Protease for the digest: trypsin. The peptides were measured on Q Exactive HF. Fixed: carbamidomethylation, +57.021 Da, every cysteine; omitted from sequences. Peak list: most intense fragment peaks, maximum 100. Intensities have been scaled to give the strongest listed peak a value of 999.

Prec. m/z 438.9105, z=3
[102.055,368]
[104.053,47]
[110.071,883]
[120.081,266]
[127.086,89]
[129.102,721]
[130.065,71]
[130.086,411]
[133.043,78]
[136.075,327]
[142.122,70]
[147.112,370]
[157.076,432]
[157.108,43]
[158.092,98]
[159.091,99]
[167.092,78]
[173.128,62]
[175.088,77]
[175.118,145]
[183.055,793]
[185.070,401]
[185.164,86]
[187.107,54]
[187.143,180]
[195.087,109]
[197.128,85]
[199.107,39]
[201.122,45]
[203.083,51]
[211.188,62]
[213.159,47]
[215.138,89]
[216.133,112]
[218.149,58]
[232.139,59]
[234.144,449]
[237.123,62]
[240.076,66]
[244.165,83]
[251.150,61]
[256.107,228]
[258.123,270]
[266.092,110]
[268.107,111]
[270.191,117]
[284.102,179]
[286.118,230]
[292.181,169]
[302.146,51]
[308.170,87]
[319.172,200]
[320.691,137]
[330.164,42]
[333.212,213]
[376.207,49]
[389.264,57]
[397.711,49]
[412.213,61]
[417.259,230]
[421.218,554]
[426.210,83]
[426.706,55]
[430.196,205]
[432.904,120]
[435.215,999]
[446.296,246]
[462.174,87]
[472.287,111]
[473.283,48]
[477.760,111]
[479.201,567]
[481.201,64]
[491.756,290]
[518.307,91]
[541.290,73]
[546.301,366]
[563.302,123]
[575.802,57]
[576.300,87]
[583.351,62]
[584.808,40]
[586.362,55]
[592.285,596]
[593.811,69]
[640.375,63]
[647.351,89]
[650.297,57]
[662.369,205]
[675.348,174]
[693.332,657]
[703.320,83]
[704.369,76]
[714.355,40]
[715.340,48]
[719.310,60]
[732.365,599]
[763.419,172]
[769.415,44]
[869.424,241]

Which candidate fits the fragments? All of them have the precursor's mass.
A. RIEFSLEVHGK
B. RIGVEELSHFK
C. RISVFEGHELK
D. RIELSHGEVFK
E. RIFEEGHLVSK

Option E, RIFEEGHLVSK.

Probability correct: 99%
Peak identities: 435.215 -> b7^2, 110.071 -> immonium H, 129.102 -> y1-H2O, 732.365 -> b6, 234.144 -> y2, 130.086 -> y1-NH3, 147.112 -> y1, 102.055 -> immonium E, 546.301 -> b4, 491.756 -> b8^2, 120.081 -> immonium F, 446.296 -> y4, 869.424 -> b7, 417.259 -> b3, 333.212 -> y3, 675.348 -> b5, 292.181 -> y5^2, 320.691 -> y6^2, 432.904 -> precursor-H2O^3, 270.191 -> b2, 216.133 -> y2-H2O, 195.087 -> int. GH, 518.307 -> a4, 215.138 -> y4-NH3^2, 647.351 -> a5, 127.086 -> b2-NH3^2, 308.170 -> int. GHL, 185.164 -> int. LV-CO, 426.210 -> b7-H2O^2, 167.092 -> int. GH-CO, 704.369 -> a6, 541.290 -> b9^2, 640.375 -> y6, 583.351 -> y5, 251.150 -> int. HL, 575.802 -> b10-H2O^2, 389.264 -> a3, 426.706 -> b7-NH3^2, 187.107 -> int. VS, 376.207 -> y7-H2O^2, 715.340 -> b6-NH3, 213.159 -> int. LV, 769.415 -> y7, 714.355 -> b6-H2O, 584.808 -> b10^2